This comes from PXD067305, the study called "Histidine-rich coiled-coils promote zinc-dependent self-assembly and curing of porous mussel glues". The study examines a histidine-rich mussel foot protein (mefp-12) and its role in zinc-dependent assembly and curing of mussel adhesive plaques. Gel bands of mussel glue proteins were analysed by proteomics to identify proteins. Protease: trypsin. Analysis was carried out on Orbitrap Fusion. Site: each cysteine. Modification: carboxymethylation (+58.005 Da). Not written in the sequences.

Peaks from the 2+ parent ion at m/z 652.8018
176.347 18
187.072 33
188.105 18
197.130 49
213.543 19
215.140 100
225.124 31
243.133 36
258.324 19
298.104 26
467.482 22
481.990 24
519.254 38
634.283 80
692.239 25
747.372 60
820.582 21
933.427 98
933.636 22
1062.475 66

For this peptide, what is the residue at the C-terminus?
Residue: arginine (R).

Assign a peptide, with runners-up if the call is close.
ELEGELDSEQR
Confidence in the match: 99%
Other contenders: none

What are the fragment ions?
{"187.072": "internal EG", "215.140": "a2", "225.124": "b2-H2O", "243.133": "b2", "519.254": "y4", "634.283": "y5", "747.372": "y6", "933.427": "y8", "1062.475": "y9"}